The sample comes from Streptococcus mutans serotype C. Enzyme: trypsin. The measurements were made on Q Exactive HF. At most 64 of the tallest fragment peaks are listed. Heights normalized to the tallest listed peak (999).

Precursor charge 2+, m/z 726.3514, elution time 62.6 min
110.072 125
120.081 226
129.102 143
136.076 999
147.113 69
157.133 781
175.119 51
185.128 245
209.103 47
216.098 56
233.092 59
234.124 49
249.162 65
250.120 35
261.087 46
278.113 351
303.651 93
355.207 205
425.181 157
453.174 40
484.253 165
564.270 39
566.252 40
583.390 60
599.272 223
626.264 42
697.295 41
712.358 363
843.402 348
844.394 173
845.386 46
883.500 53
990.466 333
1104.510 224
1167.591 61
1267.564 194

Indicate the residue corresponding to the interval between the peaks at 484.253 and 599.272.
That is a gap of 115.019, so it matches aspartate (D) (residue mass 115.027).

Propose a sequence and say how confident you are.
AIYNFMLDEHAK
Probability correct: 0.99

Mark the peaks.
147.113 [y1], 355.207 [y3], 484.253 [y4], 599.272 [y5], 712.358 [y6], 843.402 [y7], 990.466 [y8], 1104.510 [y9], 1267.564 [y10], 185.128 [b2], 129.102 [y1-H2O], 157.133 [a2], 209.103 [int(HA)], 278.113 [int(YN)], 425.181 [int(YNF)], 453.174 [int(DEHA)], 110.072 [H immonium], 120.081 [F immonium], 136.076 [Y immonium]

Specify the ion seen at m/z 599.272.
For m/z 599.272, the assignment is y5: the last 5 residues (DEHAK), charge 1+.